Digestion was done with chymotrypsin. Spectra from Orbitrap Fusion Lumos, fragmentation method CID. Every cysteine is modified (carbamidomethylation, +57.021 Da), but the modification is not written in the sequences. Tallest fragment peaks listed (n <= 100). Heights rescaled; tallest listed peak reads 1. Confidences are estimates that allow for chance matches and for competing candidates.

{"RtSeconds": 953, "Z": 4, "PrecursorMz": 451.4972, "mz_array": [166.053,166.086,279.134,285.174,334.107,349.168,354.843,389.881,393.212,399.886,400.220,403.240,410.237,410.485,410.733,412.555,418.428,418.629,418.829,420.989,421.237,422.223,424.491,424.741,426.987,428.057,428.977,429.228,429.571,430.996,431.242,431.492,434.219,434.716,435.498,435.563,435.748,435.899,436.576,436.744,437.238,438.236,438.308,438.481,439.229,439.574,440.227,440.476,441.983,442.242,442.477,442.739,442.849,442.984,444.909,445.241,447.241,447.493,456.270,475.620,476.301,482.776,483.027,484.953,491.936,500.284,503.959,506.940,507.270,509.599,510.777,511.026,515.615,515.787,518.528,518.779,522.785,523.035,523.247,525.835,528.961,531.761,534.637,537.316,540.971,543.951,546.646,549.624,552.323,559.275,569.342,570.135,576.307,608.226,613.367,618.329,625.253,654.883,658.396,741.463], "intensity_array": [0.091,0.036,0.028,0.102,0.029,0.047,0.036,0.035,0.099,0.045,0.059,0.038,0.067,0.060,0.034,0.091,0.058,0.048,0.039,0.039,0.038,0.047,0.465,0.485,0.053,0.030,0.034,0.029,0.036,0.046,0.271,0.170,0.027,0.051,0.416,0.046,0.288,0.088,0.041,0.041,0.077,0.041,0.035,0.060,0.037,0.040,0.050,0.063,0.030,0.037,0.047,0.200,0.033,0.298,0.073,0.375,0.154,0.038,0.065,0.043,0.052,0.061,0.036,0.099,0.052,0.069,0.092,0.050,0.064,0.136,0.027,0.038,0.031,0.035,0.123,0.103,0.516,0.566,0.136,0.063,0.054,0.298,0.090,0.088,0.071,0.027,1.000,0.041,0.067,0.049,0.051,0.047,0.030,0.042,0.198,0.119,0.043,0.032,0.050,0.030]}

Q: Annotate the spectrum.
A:
166.05	y1 +M[Oxidation]
625.25	y5
531.76	y9 2+
354.84	y9 3+
491.94	y13 3+
534.64	y14 3+ +K
500.28	b5
613.37	b6 +I
741.46	b7 +K
476.30	b9 2+ +PI
525.84	b10 2+ +V
658.40	b12 2+ +QH
484.95	b13 3+ +H
503.96	b14 3+ +G
546.65	b15 3+ +Q
334.11	y3-NH3
608.23	y5-NH3
523.25	y9-NH3 2+
435.50	parent-CH4SO 4+
447.24	parent-NH3 4+
438.31	internal-KPIV
435.75	parent-CH4SO 4+ M+1
447.49	parent-NH3 4+ M+1

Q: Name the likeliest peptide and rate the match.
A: SNKGLIKPIVQHHGQM[Oxidation], probability 99%